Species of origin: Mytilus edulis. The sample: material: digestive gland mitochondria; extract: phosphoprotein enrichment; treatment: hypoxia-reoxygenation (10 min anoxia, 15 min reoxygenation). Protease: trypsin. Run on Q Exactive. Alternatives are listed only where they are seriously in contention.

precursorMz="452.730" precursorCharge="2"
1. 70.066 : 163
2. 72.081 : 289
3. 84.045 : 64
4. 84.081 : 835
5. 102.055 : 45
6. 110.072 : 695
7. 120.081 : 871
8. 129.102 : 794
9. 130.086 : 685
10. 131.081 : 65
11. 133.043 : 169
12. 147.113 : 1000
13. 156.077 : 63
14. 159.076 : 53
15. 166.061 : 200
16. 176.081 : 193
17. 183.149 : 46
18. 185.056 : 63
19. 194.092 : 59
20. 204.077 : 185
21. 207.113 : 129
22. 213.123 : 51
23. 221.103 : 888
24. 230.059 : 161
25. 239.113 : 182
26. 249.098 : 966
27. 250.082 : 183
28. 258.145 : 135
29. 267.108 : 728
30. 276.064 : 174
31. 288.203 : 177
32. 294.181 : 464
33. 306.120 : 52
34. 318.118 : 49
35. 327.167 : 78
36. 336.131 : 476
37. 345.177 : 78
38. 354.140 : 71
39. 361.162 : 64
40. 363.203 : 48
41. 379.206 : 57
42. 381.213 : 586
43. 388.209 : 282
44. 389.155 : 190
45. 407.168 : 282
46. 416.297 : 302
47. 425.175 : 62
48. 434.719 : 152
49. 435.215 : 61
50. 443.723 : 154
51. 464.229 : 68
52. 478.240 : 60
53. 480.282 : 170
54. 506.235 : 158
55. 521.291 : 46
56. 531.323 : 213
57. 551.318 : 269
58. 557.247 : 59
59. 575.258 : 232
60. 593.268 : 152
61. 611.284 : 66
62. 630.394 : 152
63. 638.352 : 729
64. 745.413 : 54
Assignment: EHSAVSFK
Match probability: 0.99
PTMs: none
Elemental formula: C40H61N11O13
Bond coverage: 7 of 7
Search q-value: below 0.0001
Protein match: Protein disulfide-isomerase (MEDL_18638, A0A8S3RB33)
Protein positions: 605-612
Precursor neutral mass: 903.445 Da
Stretches of unproven order: none
Interpreted peaks: 72.081 [Imm-V], 84.045 [Imm-E-H2O], 84.081 [Imm-K-NH3], 102.055 [a1], 110.072 [Imm-H], 120.081 [Imm-F], 129.102 [y1-H2O], 130.086 [y1-NH3], 131.081 [internal SA-CO], 147.113 [y1], 159.076 [internal SA], 239.113 [a2], 249.098 [b2-H2O], 258.145 [internal SAV], 267.108 [b2], 294.181 [y2], 336.131 [b3-H2O], 345.177 [internal SAVS], 354.140 [b3], 363.203 [y3-H2O], 379.206 [y7-H2O(2+)], 381.213 [y3], 388.209 [y7(2+)], 407.168 [b4-H2O], 425.175 [b4], 443.723 [p-H2O(2+)], 480.282 [y4], 506.235 [b5-H2O], 551.318 [y5], 593.268 [b6-H2O], 611.284 [b6], 638.352 [y6]